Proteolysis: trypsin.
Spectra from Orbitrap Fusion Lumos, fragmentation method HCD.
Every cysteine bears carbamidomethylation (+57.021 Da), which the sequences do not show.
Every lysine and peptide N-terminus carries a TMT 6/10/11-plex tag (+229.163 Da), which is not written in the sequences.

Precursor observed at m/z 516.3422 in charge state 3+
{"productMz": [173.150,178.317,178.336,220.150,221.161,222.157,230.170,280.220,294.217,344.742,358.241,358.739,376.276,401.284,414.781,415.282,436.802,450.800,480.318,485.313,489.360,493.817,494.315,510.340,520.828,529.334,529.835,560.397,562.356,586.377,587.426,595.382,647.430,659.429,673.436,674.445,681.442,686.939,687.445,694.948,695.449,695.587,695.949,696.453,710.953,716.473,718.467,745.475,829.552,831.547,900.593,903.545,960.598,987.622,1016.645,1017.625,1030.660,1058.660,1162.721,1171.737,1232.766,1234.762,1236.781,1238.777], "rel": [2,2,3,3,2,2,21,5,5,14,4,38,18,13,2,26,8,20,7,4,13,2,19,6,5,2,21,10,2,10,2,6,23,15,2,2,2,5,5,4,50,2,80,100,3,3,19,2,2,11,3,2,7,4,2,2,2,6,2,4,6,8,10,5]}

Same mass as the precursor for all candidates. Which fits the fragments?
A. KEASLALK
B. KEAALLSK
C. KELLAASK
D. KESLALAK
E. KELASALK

Answer: E, KELASALK. Matched b and y ion counts: 15 for A, 9 for B, 12 for C, 12 for D and 21 for E.

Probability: 0.99
Peaks accounted for: 230.170 (tag ion); 294.217 (b1^2); 358.739 (b2^2); 376.276 (y1); 415.282 (b3^2); 450.800 (b4^2); 485.313 (b5-18^2); 489.360 (y2); 494.315 (b5^2); 510.340 (parent-18^3); 520.828 (b6-18^2); 529.835 (b6^2); 560.397 (y3); 586.377 (b7^2); 587.426 (b1); 647.430 (y4); 716.473 (b2); 718.467 (y5); 829.552 (b3); 831.547 (y6); 900.593 (b4); 960.598 (y7); 987.622 (b5); 1058.660 (b6); 1171.737 (b7)